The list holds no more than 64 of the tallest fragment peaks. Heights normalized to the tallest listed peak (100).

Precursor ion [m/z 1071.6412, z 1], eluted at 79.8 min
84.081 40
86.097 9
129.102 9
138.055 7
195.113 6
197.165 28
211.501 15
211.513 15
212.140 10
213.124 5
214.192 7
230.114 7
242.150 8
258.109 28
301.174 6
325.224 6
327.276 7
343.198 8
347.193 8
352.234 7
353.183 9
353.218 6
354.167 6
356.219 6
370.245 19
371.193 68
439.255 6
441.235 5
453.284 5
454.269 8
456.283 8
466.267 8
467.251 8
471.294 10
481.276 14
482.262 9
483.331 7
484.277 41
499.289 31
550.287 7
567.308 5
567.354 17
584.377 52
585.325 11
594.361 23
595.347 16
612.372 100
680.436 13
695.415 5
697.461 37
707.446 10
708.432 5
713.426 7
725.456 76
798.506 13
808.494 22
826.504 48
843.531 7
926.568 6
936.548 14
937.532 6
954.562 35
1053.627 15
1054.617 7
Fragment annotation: 84.081: imm(K-NH3), 86.097: imm(L/I), 214.192: a(2), 230.114: int TQ, 242.150: int IQ, 258.109: int QE, 343.198: int LTQ, 347.193: y(3), 353.183: int IQE-H2O, 356.219: int EIL, 370.245: b(3), 371.193: int IQE, 456.283: int ILTQ, 471.294: a(4), 481.276: b(4)-H2O, 482.262: b(4)-NH3, 484.277: int IQEI, 499.289: b(4), 584.377: a(5), 594.361: b(5)-H2O, 595.347: b(5)-NH3, 612.372: b(5), 697.461: a(6), 707.446: b(6)-H2O, 708.432: b(6)-NH3, 725.456: b(6), 798.506: a(7), 808.494: b(7)-H2O, 826.504: b(7), 926.568: a(8), 936.548: b(8)-H2O, 937.532: b(8)-NH3, 954.562: b(8), 1053.627: precursor-H2O, 1054.617: precursor-NH3
Ranking:
1. KIQEILTQV (prob. 99%)
Modified residues: none
Calculated monoisotopic mass: 1070.6336 Da
Cleavages seen: 6 of 8
Protein's organism: Homo sapiens
Precursor neutral mass: 1070.634 Da

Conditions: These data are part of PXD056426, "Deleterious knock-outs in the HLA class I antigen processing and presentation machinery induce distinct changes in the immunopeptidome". Taxonomy: Homo sapiens. Enzyme field: none; sample not digested. For these measurements the instrument was Q Exactive HF and fragmentation was done by HCD.